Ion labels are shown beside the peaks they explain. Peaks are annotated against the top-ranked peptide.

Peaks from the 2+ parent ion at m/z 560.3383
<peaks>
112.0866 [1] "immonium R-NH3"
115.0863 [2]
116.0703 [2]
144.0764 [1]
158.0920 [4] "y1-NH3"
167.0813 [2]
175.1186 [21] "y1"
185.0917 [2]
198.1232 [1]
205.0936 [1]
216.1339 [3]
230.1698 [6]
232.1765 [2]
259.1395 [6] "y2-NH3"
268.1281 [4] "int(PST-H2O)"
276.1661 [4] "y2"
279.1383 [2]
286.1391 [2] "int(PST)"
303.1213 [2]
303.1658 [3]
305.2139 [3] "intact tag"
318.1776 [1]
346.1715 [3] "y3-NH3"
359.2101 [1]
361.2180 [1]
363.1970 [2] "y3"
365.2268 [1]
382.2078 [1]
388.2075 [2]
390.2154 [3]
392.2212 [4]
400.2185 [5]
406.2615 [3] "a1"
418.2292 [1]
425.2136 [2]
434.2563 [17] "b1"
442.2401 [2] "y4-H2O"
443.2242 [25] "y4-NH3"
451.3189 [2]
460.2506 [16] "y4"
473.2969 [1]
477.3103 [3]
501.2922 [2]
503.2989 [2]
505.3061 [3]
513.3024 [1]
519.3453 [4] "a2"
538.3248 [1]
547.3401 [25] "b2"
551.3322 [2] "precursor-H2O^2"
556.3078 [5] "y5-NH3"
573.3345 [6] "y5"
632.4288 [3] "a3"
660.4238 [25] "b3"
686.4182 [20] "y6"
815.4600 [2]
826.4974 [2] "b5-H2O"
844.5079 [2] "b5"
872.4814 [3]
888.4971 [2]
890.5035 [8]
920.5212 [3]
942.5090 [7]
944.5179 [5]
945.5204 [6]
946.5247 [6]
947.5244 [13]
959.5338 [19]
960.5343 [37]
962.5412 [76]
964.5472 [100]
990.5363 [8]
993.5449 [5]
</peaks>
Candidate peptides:
* (tmtpro)-EILPSTR (99%)
Molecular formula: C43[13C]7H87N11[15N]2O15
Monoisotopic mass: 1118.6620 Da
Explained intensity: 36%
Bond coverage: 6 of 6
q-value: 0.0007
Source protein: Staphylococcal nuclease domain-containing protein 1 (Snd1, Q78PY7)
Location: 770-776
Neutral mass: 1118.662 Da
Residues whose order the peaks leave open: none

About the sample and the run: The sample was obtained from Mus musculus. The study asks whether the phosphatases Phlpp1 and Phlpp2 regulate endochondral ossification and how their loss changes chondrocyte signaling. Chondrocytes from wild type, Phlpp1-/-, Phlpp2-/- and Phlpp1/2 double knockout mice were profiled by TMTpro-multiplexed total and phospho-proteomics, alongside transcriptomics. Conditions of this sample: material: chondrocytes; extract: total protein (unenriched); fraction: 02. Protease used: trypsin. Spectra were acquired on Orbitrap Fusion Lumos.